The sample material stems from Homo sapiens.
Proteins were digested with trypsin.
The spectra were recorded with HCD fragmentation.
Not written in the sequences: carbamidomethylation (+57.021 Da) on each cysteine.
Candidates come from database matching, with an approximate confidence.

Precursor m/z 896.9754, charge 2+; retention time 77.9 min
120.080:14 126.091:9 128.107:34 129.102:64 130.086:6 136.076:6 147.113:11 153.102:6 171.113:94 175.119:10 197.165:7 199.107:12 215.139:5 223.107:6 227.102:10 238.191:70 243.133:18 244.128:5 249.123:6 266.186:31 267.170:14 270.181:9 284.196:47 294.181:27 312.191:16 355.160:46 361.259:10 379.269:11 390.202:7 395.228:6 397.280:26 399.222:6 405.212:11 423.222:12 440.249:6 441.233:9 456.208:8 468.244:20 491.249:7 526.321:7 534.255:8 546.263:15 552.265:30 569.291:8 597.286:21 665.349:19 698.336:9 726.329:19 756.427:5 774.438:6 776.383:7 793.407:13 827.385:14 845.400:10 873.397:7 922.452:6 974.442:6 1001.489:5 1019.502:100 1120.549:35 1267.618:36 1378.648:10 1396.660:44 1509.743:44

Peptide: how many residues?
14 residues long.

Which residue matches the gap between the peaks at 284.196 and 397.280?
Difference 113.084, in line with leucine or isoleucine (L/I) (residue mass 113.084).

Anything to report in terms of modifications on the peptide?
Yes, namely acetylation on the N-terminus.

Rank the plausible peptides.
[Acetyl]-IKIEFTPEQIEEFK
Probability: 95%

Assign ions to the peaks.
y8 (1019.502); int. TP-CO (171.113); y1-H2O (129.102); b2 (284.196); int. PEQ (355.160); y11 (1396.660); y12 (1509.743); y10 (1267.618); y9 (1120.549); a1 (128.107); b2-H2O (266.186); y4 (552.265); y2 (294.181); b3 (397.280); int. PEQIE (597.286); int. PEQI (468.244); int. PEQIEE (726.329); y5 (665.349); int. IE (243.133); b2-NH3 (267.170); imm F (120.080); y6 (793.407); y3 (423.222); int. TP (199.107); y1 (147.113); y3-H2O (405.212); b3-H2O (379.269); y11-H2O (1378.648); int. PE (227.102); int. TPEQ (456.208); y4-H2O (534.255); b4 (526.321); int. IEFT (491.249); y6-NH3 (776.383); int. IEF (390.202); y1-NH3 (130.086); int. FT (249.123); b6 (774.438); y7 (922.452); int. IE-CO (215.139); y8-H2O (1001.489); b6-H2O (756.427)

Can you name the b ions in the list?
b2, b3, b4 and b6.